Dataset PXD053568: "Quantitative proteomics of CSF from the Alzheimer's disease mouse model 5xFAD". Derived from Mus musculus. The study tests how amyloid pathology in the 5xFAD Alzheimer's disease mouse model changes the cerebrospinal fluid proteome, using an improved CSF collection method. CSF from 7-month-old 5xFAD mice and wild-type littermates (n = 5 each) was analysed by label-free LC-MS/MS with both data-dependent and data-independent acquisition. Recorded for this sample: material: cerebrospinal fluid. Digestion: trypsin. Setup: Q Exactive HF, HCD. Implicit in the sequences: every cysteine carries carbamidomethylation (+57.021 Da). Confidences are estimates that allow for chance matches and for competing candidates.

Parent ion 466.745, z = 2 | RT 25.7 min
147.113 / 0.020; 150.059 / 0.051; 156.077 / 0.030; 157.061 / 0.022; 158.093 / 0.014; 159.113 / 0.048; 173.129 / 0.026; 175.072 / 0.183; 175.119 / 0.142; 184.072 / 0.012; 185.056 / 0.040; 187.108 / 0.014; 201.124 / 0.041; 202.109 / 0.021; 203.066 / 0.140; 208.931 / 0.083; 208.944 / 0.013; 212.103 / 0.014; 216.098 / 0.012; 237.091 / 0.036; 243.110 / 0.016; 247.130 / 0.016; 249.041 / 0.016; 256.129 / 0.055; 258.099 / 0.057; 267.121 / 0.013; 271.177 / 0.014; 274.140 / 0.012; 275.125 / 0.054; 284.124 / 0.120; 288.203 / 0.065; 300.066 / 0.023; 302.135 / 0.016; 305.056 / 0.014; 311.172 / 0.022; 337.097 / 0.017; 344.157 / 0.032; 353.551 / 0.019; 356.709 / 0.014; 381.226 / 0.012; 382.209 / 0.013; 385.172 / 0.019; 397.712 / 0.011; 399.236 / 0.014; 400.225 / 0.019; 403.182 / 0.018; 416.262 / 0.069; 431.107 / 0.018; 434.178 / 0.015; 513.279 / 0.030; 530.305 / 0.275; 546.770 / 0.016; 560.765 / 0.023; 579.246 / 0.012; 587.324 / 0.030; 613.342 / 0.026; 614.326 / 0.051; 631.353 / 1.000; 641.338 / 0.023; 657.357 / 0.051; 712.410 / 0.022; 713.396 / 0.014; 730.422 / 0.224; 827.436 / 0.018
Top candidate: DSVTNQIR
Estimated confidence: secure, 99%
Matched intensity: 76%; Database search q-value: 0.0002; Protein: Receptor-type tyrosine-protein phosphatase zeta (Ptprz1, B9EKR1); Location: 448-455; Measured neutral mass: 931.475 Da; Residues whose order the peaks leave open: D1-S2
Peak labels:
158.093 y1-NH3
159.113 SV-CO internal
173.129 VT-CO internal
175.072 a2
175.119 y1
185.056 b2-H2O
187.108 SV internal
201.124 VT internal
203.066 b2
216.098 TN internal
243.110 NQ internal
271.177 y2-NH3
274.140 a3
284.124 b3-H2O
288.203 y2
302.135 b3
344.157 TNQ internal
356.709 y6-H2O++
385.172 b4-H2O
399.236 y3-NH3
400.225 y7-H2O++
403.182 b4
416.262 y3
513.279 y4-NH3
530.305 y4
613.342 y5-H2O
614.326 y5-NH3
631.353 y5
712.410 y6-H2O
713.396 y6-NH3
730.422 y6